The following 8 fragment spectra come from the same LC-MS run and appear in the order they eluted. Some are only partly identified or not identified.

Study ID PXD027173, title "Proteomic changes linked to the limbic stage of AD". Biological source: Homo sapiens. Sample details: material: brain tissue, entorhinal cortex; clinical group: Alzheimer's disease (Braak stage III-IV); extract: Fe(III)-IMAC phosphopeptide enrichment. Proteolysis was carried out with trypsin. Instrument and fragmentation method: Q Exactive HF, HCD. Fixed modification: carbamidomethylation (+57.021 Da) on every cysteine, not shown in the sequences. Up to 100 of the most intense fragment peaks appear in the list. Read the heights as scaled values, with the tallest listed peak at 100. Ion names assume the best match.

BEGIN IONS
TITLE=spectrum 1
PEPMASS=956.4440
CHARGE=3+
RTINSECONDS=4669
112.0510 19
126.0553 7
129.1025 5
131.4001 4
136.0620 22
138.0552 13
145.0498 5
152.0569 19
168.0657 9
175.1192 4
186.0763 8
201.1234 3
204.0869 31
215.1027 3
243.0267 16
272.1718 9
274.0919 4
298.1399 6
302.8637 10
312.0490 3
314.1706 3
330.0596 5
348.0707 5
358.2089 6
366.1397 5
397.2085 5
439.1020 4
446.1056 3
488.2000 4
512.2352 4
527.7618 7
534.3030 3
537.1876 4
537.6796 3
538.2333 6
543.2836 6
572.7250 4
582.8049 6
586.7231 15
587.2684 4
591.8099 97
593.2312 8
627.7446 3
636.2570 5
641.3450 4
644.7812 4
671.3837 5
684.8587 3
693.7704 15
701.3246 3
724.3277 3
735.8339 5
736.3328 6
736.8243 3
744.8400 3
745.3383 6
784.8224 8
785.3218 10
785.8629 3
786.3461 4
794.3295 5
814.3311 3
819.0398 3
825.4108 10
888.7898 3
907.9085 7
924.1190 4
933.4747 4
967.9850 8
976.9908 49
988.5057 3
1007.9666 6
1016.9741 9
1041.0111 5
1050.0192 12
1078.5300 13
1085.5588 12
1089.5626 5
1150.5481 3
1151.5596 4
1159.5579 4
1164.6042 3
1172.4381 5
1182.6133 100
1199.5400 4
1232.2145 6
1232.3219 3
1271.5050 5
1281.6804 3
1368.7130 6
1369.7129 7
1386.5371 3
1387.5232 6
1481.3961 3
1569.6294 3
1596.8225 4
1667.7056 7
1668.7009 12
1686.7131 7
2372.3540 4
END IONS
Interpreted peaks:
358.2089 y3
671.3837 y6
988.5057 y9
1085.5588 y10
543.2836 y10++
1182.6133 y11
591.8099 y11++
1281.6804 y12
641.3450 y12++
1368.7130 y13
684.8587 y13++
1596.8225 y15
537.1876 b10++
1172.4381 b11
586.7231 b11++
1271.5050 b12
636.2570 b12++
1386.5371 b13
693.7704 b13++
129.1025 y1-H2O
1164.6042 y11-H2O
582.8049 y11-H2O++
593.2312 b6-H3PO4
488.2000 b10-H3PO4++
587.2684 b12-H3PO4++
627.7446 b12-NH3++
644.7812 b13-H3PO4++
701.3246 b14-H3PO4++
1569.6294 b15-NH3
744.8400 b15-H3PO4++
784.8224 b15-H2O++
785.3218 b15-NH3++
1667.7056 b16-H2O
1668.7009 b16-NH3
201.1234 int(IS)
215.1027 int(VD)
314.1706 int(VVD)
397.2085 int(PPTT)
512.2352 int(PPTTD)
1369.7129 y13 isotope
Proposed sequence: AAHDES[+79.9663]PGNNVVDISVPPTTDGQKPNK
Match probability: 0.90

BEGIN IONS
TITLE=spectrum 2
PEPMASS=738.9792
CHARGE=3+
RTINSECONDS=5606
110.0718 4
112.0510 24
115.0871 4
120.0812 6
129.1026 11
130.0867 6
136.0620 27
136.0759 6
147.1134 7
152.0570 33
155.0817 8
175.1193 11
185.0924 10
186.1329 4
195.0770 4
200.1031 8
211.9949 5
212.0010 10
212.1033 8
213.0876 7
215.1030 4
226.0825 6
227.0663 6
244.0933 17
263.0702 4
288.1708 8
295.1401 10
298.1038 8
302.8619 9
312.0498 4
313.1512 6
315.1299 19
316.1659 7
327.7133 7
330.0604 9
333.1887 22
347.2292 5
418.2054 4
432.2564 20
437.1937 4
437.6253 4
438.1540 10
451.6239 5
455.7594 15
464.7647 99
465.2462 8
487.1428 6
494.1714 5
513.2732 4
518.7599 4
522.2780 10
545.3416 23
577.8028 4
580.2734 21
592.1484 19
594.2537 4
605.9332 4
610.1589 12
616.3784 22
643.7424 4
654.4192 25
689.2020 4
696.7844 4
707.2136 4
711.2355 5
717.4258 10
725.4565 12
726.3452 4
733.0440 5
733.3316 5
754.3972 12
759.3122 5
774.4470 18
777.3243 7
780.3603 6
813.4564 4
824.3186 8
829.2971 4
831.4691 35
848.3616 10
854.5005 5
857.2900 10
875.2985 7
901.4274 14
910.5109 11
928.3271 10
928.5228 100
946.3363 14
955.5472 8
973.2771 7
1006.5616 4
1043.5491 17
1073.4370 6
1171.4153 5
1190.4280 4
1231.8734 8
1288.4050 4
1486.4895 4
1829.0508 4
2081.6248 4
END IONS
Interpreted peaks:
175.1193 y1
333.1887 y3
432.2564 y4
545.3416 y5
616.3784 y6
717.4258 y7
774.4470 y8
831.4691 y9
928.5228 y10
464.7647 y10++
1043.5491 y11
522.2780 y11++
754.3972 y16++
973.2771 b8
316.1659 y3-NH3
813.4564 y9-H2O
910.5109 y10-H2O
455.7594 y10-H2O++
513.2732 y11-H2O++
213.0876 b2-CH4SO
610.1589 b5-H3PO4
707.2136 b6-H3PO4
875.2985 b8-H3PO4
946.3363 b9-H3PO4
155.0817 int(PG)
200.1031 int(AQ)
212.1033 int(PGG)
244.0933 int(QD)
313.1512 int(PGGT)
315.1299 int(AQD)
465.2462 int(PPAAQ)
580.2734 int(PPAAQD)
Proposed sequence: EM[+15.9949]S[+79.9663]PS[+79.9663]PPAAQDPGGTALVSAR
Match probability: 0.99

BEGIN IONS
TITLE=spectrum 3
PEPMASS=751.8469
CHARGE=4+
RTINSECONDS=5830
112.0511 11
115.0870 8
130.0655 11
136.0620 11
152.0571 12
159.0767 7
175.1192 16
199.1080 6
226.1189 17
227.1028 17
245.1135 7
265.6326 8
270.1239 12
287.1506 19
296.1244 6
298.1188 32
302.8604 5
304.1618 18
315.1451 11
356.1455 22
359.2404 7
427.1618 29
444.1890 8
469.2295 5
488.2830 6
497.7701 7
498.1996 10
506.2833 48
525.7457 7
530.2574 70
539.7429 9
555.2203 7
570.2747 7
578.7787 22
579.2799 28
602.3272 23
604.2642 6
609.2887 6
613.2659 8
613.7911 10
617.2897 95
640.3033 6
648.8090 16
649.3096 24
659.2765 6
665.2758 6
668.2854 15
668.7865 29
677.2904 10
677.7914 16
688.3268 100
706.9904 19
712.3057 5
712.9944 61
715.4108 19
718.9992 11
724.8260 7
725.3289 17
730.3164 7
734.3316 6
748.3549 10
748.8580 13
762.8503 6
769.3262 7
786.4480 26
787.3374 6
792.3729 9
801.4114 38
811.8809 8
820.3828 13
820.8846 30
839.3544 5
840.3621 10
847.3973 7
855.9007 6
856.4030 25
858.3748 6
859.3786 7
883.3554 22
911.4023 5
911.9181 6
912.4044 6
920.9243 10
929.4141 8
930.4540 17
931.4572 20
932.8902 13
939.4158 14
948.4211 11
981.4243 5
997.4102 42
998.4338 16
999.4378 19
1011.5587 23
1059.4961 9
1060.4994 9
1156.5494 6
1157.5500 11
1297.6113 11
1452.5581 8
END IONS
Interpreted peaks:
175.1192 y1
359.2404 y3
488.2830 y4
602.3272 y5
715.4108 y6
786.4480 y7
1011.5587 y9
506.2833 y9++
159.0767 b2
883.3554 b16++
932.8902 b17++
997.4102 b18++
665.2758 b18+++
497.7701 y9-NH3++
748.8580 y13-H2O++
948.4211 b18-H3PO4++
Proposed sequence: TGGSS[+79.9663]PEALHRPYGCDVEPQALNEAIR
Match probability: 0.50
Not ruled out: TGGSSPEALHRPY[+79.9663]GCDVEPQALNEAIR - 0.25; TGGS[+79.9663]SPEALHRPYGCDVEPQALNEAIR - 0.15

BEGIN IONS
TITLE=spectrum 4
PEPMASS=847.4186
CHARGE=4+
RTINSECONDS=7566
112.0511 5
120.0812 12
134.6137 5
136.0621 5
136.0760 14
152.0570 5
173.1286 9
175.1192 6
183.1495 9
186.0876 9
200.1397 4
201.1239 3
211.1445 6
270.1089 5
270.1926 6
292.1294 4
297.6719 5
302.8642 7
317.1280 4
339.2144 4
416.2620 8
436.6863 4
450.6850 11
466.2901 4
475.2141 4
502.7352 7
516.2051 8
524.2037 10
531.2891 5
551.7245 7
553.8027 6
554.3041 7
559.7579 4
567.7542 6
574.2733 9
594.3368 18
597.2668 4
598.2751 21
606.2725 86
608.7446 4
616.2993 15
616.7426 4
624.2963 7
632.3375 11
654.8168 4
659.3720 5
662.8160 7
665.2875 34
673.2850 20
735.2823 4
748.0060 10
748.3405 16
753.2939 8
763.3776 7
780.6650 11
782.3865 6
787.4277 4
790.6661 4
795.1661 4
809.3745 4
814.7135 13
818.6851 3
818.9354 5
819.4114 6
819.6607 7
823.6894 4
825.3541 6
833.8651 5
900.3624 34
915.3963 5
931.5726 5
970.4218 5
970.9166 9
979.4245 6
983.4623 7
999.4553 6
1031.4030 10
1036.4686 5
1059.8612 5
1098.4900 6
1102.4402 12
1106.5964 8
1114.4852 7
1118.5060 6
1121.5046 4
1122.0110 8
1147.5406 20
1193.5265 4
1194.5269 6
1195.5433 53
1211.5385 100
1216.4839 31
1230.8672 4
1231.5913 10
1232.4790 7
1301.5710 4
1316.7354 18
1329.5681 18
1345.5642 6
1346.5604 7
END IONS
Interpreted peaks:
175.1192 y1
594.3368 y5
297.6719 y5++
1106.5964 y10
553.8027 y10++
1316.7354 y12
915.3963 b17++
979.4245 b18++
970.4218 b18-H2O++
970.9166 b18-NH3++
136.0760 imm Y
554.3041 y10++ isotope
Proposed sequence: QHSLPSSEHLGADGGLY[+79.9663]QIPLPSSQIPPQPR
Match probability: 0.40
Not ruled out: QHS[+79.9663]LPSSEHLGADGGLYQIPLPSSQIPPQPR - 0.15

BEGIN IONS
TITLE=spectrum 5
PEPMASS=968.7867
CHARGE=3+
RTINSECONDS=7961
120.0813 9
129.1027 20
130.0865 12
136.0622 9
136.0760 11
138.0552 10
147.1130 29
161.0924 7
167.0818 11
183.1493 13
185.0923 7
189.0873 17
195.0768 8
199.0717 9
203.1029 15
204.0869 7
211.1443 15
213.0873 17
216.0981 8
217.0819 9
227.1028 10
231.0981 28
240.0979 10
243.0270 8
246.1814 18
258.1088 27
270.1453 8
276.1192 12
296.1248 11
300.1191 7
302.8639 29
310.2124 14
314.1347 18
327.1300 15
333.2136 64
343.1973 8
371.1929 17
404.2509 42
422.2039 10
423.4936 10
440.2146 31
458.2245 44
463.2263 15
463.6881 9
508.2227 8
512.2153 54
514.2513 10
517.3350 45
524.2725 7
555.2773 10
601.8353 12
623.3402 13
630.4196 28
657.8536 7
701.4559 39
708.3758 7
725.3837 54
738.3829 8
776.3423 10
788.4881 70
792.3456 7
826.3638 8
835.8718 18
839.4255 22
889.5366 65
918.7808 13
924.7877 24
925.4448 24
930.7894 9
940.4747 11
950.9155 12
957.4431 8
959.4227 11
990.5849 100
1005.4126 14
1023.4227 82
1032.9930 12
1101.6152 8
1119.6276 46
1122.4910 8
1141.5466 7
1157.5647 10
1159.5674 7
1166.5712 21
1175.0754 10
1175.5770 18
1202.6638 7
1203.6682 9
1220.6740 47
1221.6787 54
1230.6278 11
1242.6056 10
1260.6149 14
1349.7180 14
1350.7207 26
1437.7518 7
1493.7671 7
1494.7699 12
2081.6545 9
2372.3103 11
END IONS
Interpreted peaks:
147.1130 y1
246.1814 y2
333.2136 y3
404.2509 y4
517.3350 y5
630.4196 y6
701.4559 y7
788.4881 y8
889.5366 y9
990.5849 y10
1119.6276 y11
1220.6740 y12
1349.7180 y13
1493.7671 y15
1175.0754 y24++
189.0873 b2
276.1192 b3
129.1027 y1-H2O
130.0865 y1-NH3
1101.6152 y11-H2O
1202.6638 y12-H2O
601.8353 y12-H2O++
738.3829 y15-H2O++
925.4448 y19-NH3++
1166.5712 y24-NH3++
258.1088 b3-H2O
371.1929 b4-H2O
458.2245 b5-H3PO4
555.2773 b6-H3PO4
725.3837 b8-H3PO4
839.4255 b9-H3PO4
940.4747 b10-H3PO4
1141.5466 b12-H3PO4
161.0924 a2
185.0923 int(TT-H2O)
199.0717 int(SE-H2O)
203.1029 int(TT)
213.0873 int(ET-H2O)
216.0981 int(NT)
217.0819 int(SE)
231.0981 int(ET)
1175.5770 y24++ isotope
1203.6682 y12-H2O isotope
1221.6787 y12 isotope
1494.7699 y15 isotope
Proposed sequence: TSSLS[+79.9663]PGLNTSNGDGSETETTSAILASVK
Match probability: 0.95

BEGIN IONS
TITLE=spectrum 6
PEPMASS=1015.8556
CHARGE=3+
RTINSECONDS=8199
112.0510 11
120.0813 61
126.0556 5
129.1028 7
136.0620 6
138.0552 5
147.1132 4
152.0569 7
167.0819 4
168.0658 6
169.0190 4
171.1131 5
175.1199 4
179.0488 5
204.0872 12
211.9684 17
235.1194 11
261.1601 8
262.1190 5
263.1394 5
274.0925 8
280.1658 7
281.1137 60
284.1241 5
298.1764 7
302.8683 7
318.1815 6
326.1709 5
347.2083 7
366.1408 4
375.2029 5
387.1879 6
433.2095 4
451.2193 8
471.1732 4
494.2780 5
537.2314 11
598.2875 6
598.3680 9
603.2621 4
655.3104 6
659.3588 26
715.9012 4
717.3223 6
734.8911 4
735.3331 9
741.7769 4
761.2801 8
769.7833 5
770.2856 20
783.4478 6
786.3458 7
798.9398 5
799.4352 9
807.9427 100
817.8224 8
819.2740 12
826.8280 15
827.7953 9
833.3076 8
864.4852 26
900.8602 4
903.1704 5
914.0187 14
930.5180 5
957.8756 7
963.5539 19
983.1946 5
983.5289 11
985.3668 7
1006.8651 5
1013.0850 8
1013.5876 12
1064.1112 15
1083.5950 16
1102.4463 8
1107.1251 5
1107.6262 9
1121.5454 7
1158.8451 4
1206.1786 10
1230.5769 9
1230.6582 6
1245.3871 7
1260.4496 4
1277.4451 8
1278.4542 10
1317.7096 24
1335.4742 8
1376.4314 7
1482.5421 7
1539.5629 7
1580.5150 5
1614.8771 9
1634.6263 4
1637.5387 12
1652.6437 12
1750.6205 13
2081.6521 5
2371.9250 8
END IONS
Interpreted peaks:
147.1132 y1
1083.5950 y10
1317.7096 y12
659.3588 y12++
715.9012 y13++
1614.8771 y15
807.9427 y15++
864.4852 y16++
914.0187 y17++
963.5539 y18++
1013.0850 y19++
1107.1251 y21++
1206.1786 y23++
833.3076 b7
129.1028 y1-H2O
798.9398 y15-H2O++
799.4352 y15-NH3++
537.2314 b5-H3PO4
735.3331 b7-H3PO4
1102.4463 b10-H2O
1121.5454 b11-H3PO4
326.1709 a3
983.1946 parent-H3PO4+++
280.1658 int(IPS-H2O)
298.1764 int(IPS)
318.1815 int(GFL)
387.1879 int(PTST)
120.0813 imm F
983.5289 parent-H3PO4+++ isotope
1013.5876 y19++ isotope
1107.6262 y21++ isotope
Proposed sequence: [-17.0265]-QEINS[+79.9663]PTSTVVVIPSIPHPSLNHGFLAK
Match probability: 0.90

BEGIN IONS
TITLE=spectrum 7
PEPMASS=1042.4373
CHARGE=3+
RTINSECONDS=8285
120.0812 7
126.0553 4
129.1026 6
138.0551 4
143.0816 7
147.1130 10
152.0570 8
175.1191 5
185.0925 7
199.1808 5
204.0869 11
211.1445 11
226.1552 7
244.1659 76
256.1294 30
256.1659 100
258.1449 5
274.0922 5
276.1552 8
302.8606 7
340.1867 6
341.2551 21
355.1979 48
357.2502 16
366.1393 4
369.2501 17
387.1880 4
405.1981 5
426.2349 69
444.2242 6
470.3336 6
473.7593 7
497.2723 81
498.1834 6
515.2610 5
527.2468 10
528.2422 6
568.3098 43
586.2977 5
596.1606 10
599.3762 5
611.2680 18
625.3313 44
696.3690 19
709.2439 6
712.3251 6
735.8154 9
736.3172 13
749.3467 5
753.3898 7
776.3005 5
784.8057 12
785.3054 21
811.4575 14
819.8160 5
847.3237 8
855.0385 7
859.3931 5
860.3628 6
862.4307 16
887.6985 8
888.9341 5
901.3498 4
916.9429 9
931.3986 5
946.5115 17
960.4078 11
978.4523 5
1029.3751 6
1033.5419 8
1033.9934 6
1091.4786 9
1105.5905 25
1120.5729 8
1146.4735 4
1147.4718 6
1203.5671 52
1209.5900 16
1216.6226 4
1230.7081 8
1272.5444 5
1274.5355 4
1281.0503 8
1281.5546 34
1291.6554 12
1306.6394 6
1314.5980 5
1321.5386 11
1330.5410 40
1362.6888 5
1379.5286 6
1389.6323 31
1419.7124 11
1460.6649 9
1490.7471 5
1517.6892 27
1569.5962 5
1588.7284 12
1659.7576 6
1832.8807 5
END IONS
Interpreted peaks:
147.1130 y1
276.1552 y2
405.1981 y3
1029.3751 y9
784.8057 y14++
143.0816 b2
256.1659 b3
369.2501 b4
129.1026 y1-H2O
258.1449 y2-H2O
387.1880 y3-H2O
860.3628 y8-H3PO4
931.3986 y9-H3PO4
1147.4718 y11-H3PO4
735.8154 y14-H3PO4++
341.2551 a4
120.0812 imm F
736.3172 y14-H3PO4++ isotope
785.3054 y14++ isotope
Proposed sequence: AALIPGGLSDGQFYS[+79.9663]PPESEAGS[+79.9663]EEAEEK
Match probability: 0.65
Not ruled out: AALIPGGLS[+79.9663]DGQFYSPPESEAGS[+79.9663]EEAEEK - 0.20

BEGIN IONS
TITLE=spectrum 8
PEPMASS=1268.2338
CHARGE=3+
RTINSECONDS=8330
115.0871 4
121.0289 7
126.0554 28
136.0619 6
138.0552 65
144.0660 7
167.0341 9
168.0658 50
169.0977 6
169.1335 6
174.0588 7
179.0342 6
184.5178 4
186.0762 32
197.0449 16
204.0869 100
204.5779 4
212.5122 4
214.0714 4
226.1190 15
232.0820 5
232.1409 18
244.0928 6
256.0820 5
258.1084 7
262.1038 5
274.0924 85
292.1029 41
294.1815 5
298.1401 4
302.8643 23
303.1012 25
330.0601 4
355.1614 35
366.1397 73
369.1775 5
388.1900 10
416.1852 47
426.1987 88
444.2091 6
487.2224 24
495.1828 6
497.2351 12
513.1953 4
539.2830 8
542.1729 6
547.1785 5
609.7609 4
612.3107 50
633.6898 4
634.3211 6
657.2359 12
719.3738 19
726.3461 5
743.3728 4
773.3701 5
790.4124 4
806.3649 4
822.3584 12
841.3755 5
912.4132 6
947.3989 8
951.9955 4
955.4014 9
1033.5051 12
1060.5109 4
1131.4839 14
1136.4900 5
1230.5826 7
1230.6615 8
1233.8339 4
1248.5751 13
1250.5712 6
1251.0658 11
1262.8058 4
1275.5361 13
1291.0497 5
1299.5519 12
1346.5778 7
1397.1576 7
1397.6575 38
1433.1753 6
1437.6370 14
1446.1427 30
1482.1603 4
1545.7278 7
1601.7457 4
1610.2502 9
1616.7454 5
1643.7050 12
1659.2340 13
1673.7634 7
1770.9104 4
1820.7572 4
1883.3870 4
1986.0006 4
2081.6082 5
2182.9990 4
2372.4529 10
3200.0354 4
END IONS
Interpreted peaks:
232.1409 y2
612.3107 y6
947.3989 y9
1131.4839 y11
609.7609 y12++
1275.5361 y13
1346.5778 y14
1643.7050 y17
822.3584 y17++
1299.5519 y27++
1446.1427 y30++
174.0588 b1
303.1012 b2
416.1852 b3
487.2224 b4
841.3755 b7
912.4132 b8
1545.7278 b15
1033.5051 y11-H3PO4
773.3701 y17-H3PO4++
1250.5712 y27-H3PO4++
1291.0497 y27-NH3++
1397.1576 y30-H3PO4++
1437.6370 y30-NH3++
388.1900 a3
226.1190 int(PGA)
244.0928 int(GAD)
258.1084 int(EAG)
294.1815 int(PPV)
298.1401 int(EAP)
355.1614 int(PQE)
369.1775 int(EAPA)
426.1987 int(APQE)
513.1953 int(PGADGD)
1251.0658 y27-H3PO4++ isotope
Proposed sequence: [+42.0106]-MEIAPQEAPPVPGADGDIEEAPAEAGSPSPAS[+79.9663]PPADGR
Match probability: 0.85